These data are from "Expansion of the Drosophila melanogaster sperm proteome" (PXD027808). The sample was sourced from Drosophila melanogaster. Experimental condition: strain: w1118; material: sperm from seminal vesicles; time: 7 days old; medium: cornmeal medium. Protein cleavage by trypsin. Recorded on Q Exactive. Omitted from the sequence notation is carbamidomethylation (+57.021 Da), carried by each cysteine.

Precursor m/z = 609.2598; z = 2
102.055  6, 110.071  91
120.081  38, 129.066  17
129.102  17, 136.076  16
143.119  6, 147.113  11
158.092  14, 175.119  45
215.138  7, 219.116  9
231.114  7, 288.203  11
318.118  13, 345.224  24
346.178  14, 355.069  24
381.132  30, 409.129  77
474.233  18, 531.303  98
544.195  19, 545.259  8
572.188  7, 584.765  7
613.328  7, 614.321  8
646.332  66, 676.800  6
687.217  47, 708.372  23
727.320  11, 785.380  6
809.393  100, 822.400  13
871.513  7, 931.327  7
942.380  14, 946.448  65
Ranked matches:
1. [-17.0265]-QCHYDWGLR - 99%
Modifications: cyclisation to pyroglutamate on the N-terminus
Calculated monoisotopic mass: 1216.5084 Da
Intensity explained: 70%
Bond coverage: 7 of 8
Source protein: Dynein-1, subspecies f (Dhc98D, Q9VAV5)
Protein's organism: Drosophila melanogaster
Measured neutral mass: 1216.505 Da
Assignments:
110.071: imm. H
136.076: imm. Y
158.092: y(1)-NH3
175.119: y(1)
288.203: y(2)
345.224: y(3)
381.132: a(3)
409.129: b(3)
531.303: y(4)
544.195: a(4)
572.188: b(4)
646.332: y(5)
687.217: b(5)
809.393: y(6)
946.448: y(7)